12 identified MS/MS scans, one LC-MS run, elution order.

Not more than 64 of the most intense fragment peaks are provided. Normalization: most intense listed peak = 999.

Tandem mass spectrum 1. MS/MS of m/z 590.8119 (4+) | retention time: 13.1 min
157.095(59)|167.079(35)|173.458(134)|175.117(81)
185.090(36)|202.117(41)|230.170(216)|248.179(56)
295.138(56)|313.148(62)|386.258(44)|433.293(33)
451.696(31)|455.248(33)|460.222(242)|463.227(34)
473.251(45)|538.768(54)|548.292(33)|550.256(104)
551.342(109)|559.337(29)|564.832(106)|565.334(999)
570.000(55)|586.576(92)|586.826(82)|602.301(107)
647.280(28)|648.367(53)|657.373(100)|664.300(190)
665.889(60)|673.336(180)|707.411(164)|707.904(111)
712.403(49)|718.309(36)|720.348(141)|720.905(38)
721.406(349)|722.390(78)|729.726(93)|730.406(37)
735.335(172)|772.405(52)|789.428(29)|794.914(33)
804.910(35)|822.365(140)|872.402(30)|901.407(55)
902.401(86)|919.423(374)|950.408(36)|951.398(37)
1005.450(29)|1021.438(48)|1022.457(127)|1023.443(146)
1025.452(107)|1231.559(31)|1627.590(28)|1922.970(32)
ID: (+229.16)-EGGEAVK(+229.16)PSQPSANSSNSR
Reliability: almost certain, 99%
Matched intensity: 64%
Assigned peaks: 175.12 (y1+); 463.23 (y4+); 550.26 (y5+); 664.30 (y6+); 735.34 (y7+); 822.37 (y8+); 919.42 (y9+); 460.22 (y9++); 1231.56 (y12+); 794.91 (y13++); 473.25 (b3+); 602.30 (b4+); 673.34 (b5+); 772.41 (b6+); 565.33 (b7++); 657.37 (b9++); 721.41 (b10++); 647.28 (y6-NH3+); 718.31 (y7-NH3+); 901.41 (y9-H2O+); 902.40 (y9-NH3+); 451.70 (y9-NH3++); 455.25 (b3-H2O+); 648.37 (b9-H2O++); 712.40 (b10-H2O++); 157.10 (int PS-CO); 167.08 (int PS-H2O); 185.09 (int PS); 295.14 (int PSQ-H2O); 313.15 (int PSQ); 230.17 (cleaved tag)

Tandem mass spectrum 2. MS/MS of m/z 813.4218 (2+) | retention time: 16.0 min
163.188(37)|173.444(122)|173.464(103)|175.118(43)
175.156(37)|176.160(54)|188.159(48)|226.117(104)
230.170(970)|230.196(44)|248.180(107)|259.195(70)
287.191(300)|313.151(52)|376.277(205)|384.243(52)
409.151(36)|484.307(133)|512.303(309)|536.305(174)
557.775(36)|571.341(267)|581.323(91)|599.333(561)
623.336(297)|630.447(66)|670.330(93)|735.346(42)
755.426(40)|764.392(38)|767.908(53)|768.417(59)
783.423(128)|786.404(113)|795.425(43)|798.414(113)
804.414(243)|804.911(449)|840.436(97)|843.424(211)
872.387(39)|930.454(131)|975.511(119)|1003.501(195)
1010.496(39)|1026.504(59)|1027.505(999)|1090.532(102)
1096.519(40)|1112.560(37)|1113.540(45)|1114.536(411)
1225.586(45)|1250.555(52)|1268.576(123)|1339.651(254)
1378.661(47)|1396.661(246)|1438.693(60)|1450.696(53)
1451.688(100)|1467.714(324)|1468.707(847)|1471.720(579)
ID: (+229.16)-GPQSPSGYSC(+57.02)K(+229.16)
Reliability: almost certain, 99%
Matched intensity: 67%
Assigned peaks: 376.28 (y1+); 536.31 (y2+); 623.34 (y3+); 786.40 (y4+); 843.42 (y5+); 930.45 (y6+); 1027.51 (y7+); 1114.54 (y8+); 557.78 (y8++); 1339.65 (y10+); 670.33 (y10++); 287.19 (b1+); 384.24 (b2+); 512.30 (b3+); 599.33 (b4+); 783.42 (b6+); 840.44 (b7+); 1003.50 (b8+); 1090.53 (b9+); 1250.56 (b10+); 1096.52 (y8-H2O+); 1225.59 (y9-NH3+); 581.32 (b4-H2O+); 259.20 (a1+); 484.31 (a3+); 571.34 (a4+); 755.43 (a6+); 975.51 (a8+); 804.41 (parent-H2O++); 804.91 (parent-NH3++); 226.12 (int PQ); 313.15 (int PQS); 230.17 (cleaved tag)

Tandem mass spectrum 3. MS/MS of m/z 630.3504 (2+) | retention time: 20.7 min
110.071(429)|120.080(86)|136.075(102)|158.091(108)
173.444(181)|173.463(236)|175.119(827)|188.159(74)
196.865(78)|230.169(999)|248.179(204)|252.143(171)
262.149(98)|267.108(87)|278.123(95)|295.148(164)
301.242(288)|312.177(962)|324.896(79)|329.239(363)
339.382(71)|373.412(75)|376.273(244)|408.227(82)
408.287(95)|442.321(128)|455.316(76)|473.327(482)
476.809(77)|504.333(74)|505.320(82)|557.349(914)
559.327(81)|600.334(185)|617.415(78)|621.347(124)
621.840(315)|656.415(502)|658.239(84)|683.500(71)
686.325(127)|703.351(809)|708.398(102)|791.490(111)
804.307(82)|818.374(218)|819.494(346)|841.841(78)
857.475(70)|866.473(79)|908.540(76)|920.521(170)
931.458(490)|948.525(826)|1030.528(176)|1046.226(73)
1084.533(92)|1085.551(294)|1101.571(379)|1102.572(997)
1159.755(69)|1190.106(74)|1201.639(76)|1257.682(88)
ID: (+229.16)-VLDVYEHR
Reliability: almost certain, 99%
Matched intensity: 58%
Assigned peaks: 175.12 (y1+); 312.18 (y2+); 703.35 (y5+); 818.37 (y6+); 931.46 (y7+); 329.24 (b1+); 442.32 (b2+); 557.35 (b3+); 656.42 (b4+); 948.53 (b6+); 158.09 (y1-NH3+); 295.15 (y2-NH3+); 686.33 (y5-NH3+); 301.24 (a1+); 920.52 (a6+); 621.35 (parent-H2O++); 621.84 (parent-NH3++); 267.11 (int EH); 110.07 (immonium H); 136.08 (immonium Y); 230.17 (cleaved tag)

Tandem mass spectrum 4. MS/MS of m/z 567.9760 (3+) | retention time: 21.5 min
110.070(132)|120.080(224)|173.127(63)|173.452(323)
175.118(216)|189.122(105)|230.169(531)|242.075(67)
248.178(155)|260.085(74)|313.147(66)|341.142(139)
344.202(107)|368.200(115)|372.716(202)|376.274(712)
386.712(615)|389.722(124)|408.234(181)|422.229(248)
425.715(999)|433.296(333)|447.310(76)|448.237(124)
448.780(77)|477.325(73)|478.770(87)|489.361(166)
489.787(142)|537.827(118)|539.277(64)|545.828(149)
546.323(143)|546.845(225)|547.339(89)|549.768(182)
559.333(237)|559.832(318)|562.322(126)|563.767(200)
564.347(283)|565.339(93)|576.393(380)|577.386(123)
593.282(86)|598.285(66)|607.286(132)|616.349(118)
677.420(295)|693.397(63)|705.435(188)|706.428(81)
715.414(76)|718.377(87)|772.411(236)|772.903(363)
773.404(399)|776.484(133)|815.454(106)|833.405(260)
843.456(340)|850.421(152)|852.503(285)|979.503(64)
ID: (+229.16)-RYGEDFESIK(+229.16)
Reliability: almost certain, 99%
Matched intensity: 35%
Assigned peaks: 376.27 (y1+); 489.36 (y2+); 576.39 (y3+); 705.44 (y4+); 852.50 (y5+); 368.20 (b4++); 850.42 (b5+); 425.72 (b5++); 563.77 (b7++); 607.29 (b8++); 718.38 (b4-NH3+); 833.41 (b5-NH3+); 598.29 (b8-H2O++); 120.08 (immonium F); 230.17 (cleaved tag)

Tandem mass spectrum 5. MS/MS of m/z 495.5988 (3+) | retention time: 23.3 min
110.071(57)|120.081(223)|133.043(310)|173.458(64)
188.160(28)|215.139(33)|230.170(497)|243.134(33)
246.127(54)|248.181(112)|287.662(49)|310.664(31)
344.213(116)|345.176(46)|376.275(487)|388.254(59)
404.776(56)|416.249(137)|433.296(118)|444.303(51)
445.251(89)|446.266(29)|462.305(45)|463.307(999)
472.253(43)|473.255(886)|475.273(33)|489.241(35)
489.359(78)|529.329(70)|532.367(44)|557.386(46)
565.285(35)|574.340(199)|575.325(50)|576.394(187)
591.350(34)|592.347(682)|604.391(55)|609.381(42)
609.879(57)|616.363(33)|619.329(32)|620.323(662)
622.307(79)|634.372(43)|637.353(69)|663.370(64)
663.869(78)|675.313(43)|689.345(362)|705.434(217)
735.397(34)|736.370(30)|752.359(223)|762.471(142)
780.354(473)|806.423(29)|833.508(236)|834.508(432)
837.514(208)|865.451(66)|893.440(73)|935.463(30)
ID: (+229.16)-NEFC(+57.02)LESK(+229.16)
Reliability: almost certain, 99%
Matched intensity: 62%
Assigned peaks: 376.28 (y1+); 463.31 (y2+); 592.35 (y3+); 705.43 (y4+); 344.21 (b1+); 473.26 (b2+); 620.32 (b3+); 780.35 (b4+); 893.44 (b5+); 574.34 (y3-H2O+); 575.33 (y3-NH3+); 752.36 (a4+); 215.14 (int LE-CO); 243.13 (int LE); 120.08 (immonium F); 133.04 (immonium C(cam)); 230.17 (cleaved tag)

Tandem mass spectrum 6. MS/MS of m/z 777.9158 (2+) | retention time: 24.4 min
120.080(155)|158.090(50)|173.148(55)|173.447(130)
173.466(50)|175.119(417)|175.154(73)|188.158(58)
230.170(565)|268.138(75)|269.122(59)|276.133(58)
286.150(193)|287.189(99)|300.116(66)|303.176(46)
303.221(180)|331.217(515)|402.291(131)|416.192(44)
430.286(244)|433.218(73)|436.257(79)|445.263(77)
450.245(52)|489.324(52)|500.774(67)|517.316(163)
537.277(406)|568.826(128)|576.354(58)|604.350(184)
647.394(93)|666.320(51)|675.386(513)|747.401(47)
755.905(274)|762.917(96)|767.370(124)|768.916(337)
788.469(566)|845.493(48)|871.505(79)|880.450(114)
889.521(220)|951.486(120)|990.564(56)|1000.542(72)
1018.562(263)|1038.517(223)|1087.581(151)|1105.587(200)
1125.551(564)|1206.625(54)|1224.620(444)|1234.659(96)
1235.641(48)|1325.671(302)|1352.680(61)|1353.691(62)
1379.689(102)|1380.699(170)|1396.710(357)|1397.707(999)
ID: (+229.16)-TVSSAITESFQR
Reliability: almost certain, 99%
Matched intensity: 68%
Assigned peaks: 175.12 (y1+); 303.18 (y2+); 450.25 (y3+); 537.28 (y4+); 666.32 (y5+); 767.37 (y6+); 880.45 (y7+); 951.49 (y8+); 1038.52 (y9+); 1125.55 (y10+); 1224.62 (y11+); 331.22 (b1+); 430.29 (b2+); 517.32 (b3+); 604.35 (b4+); 675.39 (b5+); 788.47 (b6+); 889.52 (b7+); 1018.56 (b8+); 1105.59 (b9+); 158.09 (y1-NH3+); 286.15 (y2-NH3+); 433.22 (y3-NH3+); 871.51 (b7-H2O+); 1000.54 (b8-H2O+); 1087.58 (b9-H2O+); 1234.66 (b10-H2O+); 303.22 (a1+); 402.29 (a2+); 489.32 (a3+); 576.35 (a4+); 647.39 (a5+); 990.56 (a8+); 768.92 (parent-H2O++); 276.13 (int FQ); 120.08 (immonium F); 230.17 (cleaved tag)

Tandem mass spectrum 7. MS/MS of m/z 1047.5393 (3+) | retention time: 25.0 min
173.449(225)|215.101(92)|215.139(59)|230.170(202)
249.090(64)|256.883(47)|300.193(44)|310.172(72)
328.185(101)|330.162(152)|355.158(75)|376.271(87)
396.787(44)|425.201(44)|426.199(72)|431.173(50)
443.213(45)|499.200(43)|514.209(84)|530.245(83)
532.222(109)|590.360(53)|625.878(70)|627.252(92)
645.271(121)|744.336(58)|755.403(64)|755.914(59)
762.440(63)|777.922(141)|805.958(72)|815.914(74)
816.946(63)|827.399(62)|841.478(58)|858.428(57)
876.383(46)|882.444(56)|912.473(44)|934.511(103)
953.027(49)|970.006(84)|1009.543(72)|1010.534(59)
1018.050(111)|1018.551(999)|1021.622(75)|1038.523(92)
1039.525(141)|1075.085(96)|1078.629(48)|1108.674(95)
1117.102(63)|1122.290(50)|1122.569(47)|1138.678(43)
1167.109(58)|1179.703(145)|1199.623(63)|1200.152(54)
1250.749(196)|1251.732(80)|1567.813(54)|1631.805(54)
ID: (+42.01)-ATLDSDVTM(+15.99)IPAGEASSSVAASSSNK(+229.16)K(+229.16)
Reliability: almost certain, 99%
Matched intensity: 60%
Assigned peaks: 376.27 (y1+); 1021.62 (y5+); 1108.67 (y6+); 1179.70 (y7+); 590.36 (y7++); 1250.75 (y8+); 625.88 (y8++); 762.44 (y11++); 805.96 (y12++); 841.48 (y13++); 934.51 (y15++); 1018.55 (y17++); 1075.09 (y18++); 215.10 (b2+); 328.19 (b3+); 443.21 (b4+); 530.25 (b5+); 645.27 (b6+); 744.34 (b7+); 1009.54 (y17-H2O++); 310.17 (b3-H2O+); 425.20 (b4-H2O+); 627.25 (b6-H2O+); 300.19 (a3+); 215.14 (int TL); 249.09 (int TM(+15.99)); 330.16 (int TLD); 355.16 (int PAGE); 426.20 (int PAGEA); 431.17 (int LDSD); 230.17 (cleaved tag)

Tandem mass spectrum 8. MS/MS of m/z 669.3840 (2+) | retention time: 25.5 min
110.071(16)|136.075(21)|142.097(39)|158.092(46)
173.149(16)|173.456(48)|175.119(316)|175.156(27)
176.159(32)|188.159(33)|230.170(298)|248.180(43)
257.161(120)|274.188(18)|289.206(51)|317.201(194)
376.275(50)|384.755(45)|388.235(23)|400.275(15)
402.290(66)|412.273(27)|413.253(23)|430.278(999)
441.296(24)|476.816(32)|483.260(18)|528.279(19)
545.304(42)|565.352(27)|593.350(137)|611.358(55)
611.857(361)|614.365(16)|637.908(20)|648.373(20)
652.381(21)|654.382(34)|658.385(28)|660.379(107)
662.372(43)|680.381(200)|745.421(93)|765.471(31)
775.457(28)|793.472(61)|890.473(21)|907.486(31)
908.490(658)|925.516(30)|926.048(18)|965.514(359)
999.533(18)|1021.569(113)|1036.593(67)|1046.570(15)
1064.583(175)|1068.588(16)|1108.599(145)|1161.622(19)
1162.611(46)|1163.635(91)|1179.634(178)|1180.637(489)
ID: (+229.16)-SIYSIDGVVR
Reliability: almost certain, 99%
Matched intensity: 53%
Assigned peaks: 175.12 (y1+); 274.19 (y2+); 545.30 (y5+); 658.39 (y6+); 745.42 (y7+); 1021.57 (y9+); 317.20 (b1+); 593.35 (b3+); 680.38 (b4+); 793.47 (b5+); 908.49 (b6+); 965.51 (b7+); 1064.58 (b8+); 158.09 (y1-NH3+); 257.16 (y2-NH3+); 413.25 (y4-NH3+); 528.28 (y5-NH3+); 412.27 (b2-H2O+); 662.37 (b4-H2O+); 775.46 (b5-H2O+); 890.47 (b6-H2O+); 1046.57 (b8-H2O+); 289.21 (a1+); 402.29 (a2+); 565.35 (a3+); 765.47 (a5+); 1036.59 (a8+); 660.38 (parent-H2O++); 136.08 (immonium Y); 230.17 (cleaved tag)

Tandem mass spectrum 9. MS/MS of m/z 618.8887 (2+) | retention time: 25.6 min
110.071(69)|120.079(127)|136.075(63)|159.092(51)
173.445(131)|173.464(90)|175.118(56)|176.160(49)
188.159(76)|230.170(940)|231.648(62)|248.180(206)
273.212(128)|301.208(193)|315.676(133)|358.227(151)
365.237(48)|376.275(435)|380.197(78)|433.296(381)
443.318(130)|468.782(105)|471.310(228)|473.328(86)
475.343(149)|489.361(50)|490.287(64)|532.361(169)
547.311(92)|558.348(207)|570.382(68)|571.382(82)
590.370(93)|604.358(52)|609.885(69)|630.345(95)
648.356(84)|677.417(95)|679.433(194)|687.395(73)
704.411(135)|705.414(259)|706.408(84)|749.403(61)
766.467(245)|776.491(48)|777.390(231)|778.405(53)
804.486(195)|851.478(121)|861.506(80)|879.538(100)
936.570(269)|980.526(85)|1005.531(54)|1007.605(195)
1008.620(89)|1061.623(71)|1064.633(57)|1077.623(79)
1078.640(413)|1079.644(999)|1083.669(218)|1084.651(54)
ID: (+229.16)-AGLSFVGK(+229.16)
Reliability: almost certain, 99%
Matched intensity: 49%
Assigned peaks: 376.28 (y1+); 433.30 (y2+); 532.36 (y3+); 679.43 (y4+); 766.47 (y5+); 879.54 (y6+); 936.57 (y7+); 468.78 (y7++); 301.21 (b1+); 358.23 (b2+); 471.31 (b3+); 558.35 (b4+); 705.41 (b5+); 804.49 (b6+); 861.51 (b7+); 687.40 (b5-H2O+); 273.21 (a1+); 443.32 (a3+); 677.42 (a5+); 776.49 (a6+); 609.89 (parent-H2O++); 120.08 (immonium F); 230.17 (cleaved tag)

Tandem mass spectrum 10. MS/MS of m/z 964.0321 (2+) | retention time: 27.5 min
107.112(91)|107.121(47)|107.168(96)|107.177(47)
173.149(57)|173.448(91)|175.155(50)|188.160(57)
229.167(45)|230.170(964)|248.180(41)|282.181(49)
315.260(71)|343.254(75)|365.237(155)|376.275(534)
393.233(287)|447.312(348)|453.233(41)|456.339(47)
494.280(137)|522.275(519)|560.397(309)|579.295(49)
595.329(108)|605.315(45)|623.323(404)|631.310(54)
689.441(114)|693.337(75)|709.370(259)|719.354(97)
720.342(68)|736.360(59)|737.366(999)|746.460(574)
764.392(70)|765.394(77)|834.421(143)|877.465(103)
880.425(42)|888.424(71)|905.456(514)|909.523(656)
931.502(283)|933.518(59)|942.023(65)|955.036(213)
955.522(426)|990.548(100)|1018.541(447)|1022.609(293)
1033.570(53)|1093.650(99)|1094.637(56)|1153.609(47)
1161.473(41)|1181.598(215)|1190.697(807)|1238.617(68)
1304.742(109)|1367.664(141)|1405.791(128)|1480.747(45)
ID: (+229.16)-YETNPALYGELAK(+229.16)
Reliability: almost certain, 99%
Matched intensity: 84%
Assigned peaks: 376.28 (y1+); 447.31 (y2+); 560.40 (y3+); 689.44 (y4+); 746.46 (y5+); 909.52 (y6+); 1022.61 (y7+); 1093.65 (y8+); 1190.70 (y9+); 1304.74 (y10+); 1405.79 (y11+); 393.23 (b1+); 522.28 (b2+); 623.32 (b3+); 737.37 (b4+); 834.42 (b5+); 905.46 (b6+); 1018.54 (b7+); 1181.60 (b8+); 1238.62 (b9+); 1367.66 (b10+); 1480.75 (b11+); 605.32 (b3-H2O+); 719.35 (b4-H2O+); 720.34 (b4-NH3+); 888.42 (b6-NH3+); 365.24 (a1+); 494.28 (a2+); 595.33 (a3+); 709.37 (a4+); 877.47 (a6+); 990.55 (a7+); 1153.61 (a8+); 955.52 (parent-NH3++); 282.18 (int PAL); 631.31 (int PALYGE); 230.17 (cleaved tag)

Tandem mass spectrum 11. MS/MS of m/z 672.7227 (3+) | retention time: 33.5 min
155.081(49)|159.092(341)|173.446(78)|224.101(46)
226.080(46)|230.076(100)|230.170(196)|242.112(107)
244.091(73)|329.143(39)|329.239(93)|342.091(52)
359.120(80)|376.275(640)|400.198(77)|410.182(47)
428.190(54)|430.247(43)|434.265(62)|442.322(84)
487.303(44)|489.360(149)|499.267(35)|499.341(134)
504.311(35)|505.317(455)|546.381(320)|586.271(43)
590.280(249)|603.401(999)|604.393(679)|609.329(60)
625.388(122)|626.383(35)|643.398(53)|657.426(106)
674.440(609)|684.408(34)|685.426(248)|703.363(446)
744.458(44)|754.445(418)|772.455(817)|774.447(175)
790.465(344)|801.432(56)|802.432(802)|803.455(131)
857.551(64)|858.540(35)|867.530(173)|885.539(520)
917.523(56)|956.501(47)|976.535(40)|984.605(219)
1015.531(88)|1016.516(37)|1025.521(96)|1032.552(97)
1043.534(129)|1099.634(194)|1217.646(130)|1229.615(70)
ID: (+229.16)-VLGWSIVDNEAGGLK(+229.16)
Reliability: almost certain, 99%
Matched intensity: 58%
Assigned peaks: 376.28 (y1+); 489.36 (y2+); 546.38 (y3+); 603.40 (y4+); 674.44 (y5+); 917.52 (y7+); 1032.55 (y8+); 329.24 (b1+); 442.32 (b2+); 499.34 (b3+); 685.43 (b4+); 772.46 (b5+); 885.54 (b6+); 984.61 (b7+); 1099.63 (b8+); 1015.53 (y8-NH3+); 754.45 (b5-H2O+); 867.53 (b6-H2O+); 657.43 (a4+); 744.46 (a5+); 226.08 (int NE-H2O); 230.08 (int DN); 244.09 (int NE); 329.14 (int VDN); 359.12 (int DNE); 159.09 (immonium W); 230.17 (cleaved tag)
Probably co-isolated: (+229.16)-AEC(+57.02)LVPGSWWVEK(+229.16), 3+, precursor 673.70. Ions: 430.25 (b2+); 505.32 (y2+); 590.28 (b3+); 703.36 (b4+); 790.47 (y4+); 802.43 (b5+); 956.50 (b7+); 1043.53 (b8+); 1217.65 (y8+); 1229.62 (b9+)

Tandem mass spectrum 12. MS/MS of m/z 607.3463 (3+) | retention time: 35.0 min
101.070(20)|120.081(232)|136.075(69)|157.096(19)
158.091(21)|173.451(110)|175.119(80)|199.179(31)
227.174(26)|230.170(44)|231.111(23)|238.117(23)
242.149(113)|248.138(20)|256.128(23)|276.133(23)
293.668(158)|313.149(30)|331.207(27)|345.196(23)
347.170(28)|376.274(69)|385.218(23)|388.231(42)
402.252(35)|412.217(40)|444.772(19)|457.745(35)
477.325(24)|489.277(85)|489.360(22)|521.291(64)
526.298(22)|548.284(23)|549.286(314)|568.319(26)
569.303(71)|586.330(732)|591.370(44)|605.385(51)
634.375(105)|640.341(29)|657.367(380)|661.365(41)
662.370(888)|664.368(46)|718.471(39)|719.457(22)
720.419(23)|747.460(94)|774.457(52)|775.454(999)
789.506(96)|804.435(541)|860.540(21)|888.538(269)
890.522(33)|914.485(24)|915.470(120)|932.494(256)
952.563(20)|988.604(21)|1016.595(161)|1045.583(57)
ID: (+229.16)-DGFLLLQFAPSAGVR
Reliability: almost certain, 99%
Matched intensity: 87%
Assigned peaks: 175.12 (y1+); 331.21 (y3+); 489.28 (y5+); 586.33 (y6+); 293.67 (y6++); 657.37 (y7+); 804.44 (y8+); 932.49 (y9+); 1045.58 (y10+); 345.20 (b1+); 549.29 (b3+); 662.37 (b4+); 775.45 (b5+); 888.54 (b6+); 1016.60 (b7+); 158.09 (y1-NH3+); 385.22 (y4-NH3+); 568.32 (y6-H2O+); 569.30 (y6-NH3+); 640.34 (y7-NH3+); 914.49 (y9-H2O+); 915.47 (y9-NH3+); 457.75 (y9-H2O++); 521.29 (a3+); 634.38 (a4+); 747.46 (a5+); 860.54 (a6+); 988.60 (a7+); 157.10 (int GV); 199.18 (int LL-CO); 227.17 (int LL); 238.12 (int APS-H2O); 242.15 (int LQ); 248.14 (int QF-CO); 256.13 (int APS); 276.13 (int QF); 313.15 (int PSAG); 347.17 (int QFA); 412.22 (int PSAGV); 101.07 (immonium Q); 120.08 (immonium F); 230.17 (cleaved tag)

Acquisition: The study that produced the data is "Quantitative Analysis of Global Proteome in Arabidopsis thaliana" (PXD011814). Material from Arabidopsis thaliana was analysed. Quantitative proteomics of Arabidopsis thaliana seedlings comparing the gr1 mutant with wild type. Samples were TMT 6-plex labelled, pooled and fractionated by high pH reverse-phase HPLC, so each run is one fraction of the mixed sample. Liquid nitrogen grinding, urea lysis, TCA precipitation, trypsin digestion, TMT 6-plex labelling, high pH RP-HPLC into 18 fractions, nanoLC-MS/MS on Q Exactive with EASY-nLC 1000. Sample conditions: material: seedling. Digestion was done with trypsin. Peptides were fragmented with HCD and the spectra were recorded on Q Exactive.